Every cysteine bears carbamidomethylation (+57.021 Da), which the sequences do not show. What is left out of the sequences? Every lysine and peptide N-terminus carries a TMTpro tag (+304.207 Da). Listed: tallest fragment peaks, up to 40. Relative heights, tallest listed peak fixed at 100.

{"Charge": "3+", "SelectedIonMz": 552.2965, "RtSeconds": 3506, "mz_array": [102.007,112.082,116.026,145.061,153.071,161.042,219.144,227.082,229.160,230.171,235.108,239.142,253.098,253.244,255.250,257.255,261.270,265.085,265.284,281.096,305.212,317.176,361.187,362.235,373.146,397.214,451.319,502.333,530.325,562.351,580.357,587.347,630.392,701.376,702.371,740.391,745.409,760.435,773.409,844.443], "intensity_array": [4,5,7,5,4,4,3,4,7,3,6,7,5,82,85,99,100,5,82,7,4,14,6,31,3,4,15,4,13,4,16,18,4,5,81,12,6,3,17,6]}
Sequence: GPAGDAAACEK (confidence 0.99)
Formula: C57[13C]14H117N15[15N]4O23S
Calculated mass: 1653.8642 Da
Intensity explained: 29%
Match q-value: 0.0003
Species: Cricetulus griseus
Peak annotations:
| m/z | ion |
|---|---|
| 451.319 | y1 |
| 580.357 | y2 |
| 740.391 | y3 |
| 362.235 | b1 |
| 530.325 | b3 |
| 587.347 | b4 |
| 702.371 | b5 |
| 773.409 | b6 |
| 844.443 | b7 |
| 562.351 | y2-H2O |
| 397.214 | y4-H2O^2 |
| 502.333 | a3 |
| 745.409 | a6 |
| 305.212 | whole tag |

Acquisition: The sample originates from Cricetulus griseus. Sample details: run type: fraction series; strain: CHO-K1 GS; material: cells; extract: tryptic peptides, high pH reversed-phase fraction; fraction: fraction 1. Digestion of the proteins employed trypsin. Data acquired on timsTOF Pro.